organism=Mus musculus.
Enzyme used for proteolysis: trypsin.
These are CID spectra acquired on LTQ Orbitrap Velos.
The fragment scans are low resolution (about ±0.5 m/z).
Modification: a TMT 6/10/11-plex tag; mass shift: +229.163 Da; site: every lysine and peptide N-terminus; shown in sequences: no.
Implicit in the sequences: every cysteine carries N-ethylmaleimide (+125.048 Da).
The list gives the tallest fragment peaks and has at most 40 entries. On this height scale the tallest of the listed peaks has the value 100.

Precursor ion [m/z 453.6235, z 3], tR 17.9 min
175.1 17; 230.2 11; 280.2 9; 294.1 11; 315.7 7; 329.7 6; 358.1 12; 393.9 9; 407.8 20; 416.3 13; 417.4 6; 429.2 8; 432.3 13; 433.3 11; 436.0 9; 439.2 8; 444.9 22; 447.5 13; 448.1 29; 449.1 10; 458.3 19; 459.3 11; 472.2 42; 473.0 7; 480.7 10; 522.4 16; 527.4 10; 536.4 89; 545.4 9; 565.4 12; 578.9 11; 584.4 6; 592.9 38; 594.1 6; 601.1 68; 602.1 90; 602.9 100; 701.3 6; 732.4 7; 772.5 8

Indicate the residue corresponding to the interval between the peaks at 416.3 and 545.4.
The gap comes to 129.1. The residue that fits is glutamate (E), residue mass 129.0.

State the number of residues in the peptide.
It contains 8 residues.

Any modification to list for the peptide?
No.

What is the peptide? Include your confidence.
KAGVEQLR (confidence 99%)

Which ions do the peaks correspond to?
{"175.1": "y1", "416.3": "y3", "545.4": "y4", "701.3": "y6", "772.5": "y7", "294.1": "b1++", "329.7": "b2++", "407.8": "b4++", "472.2": "b5++", "536.4": "b6++", "592.9": "b7++", "527.4": "b6-H2O++ or y4-H2O"}

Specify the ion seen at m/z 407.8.
m/z 407.8 is assigned as b4++, that is, the first 4 residues (KAGV), charge 2+.

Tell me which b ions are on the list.
b1, b2, b4, b5, b6 and b7.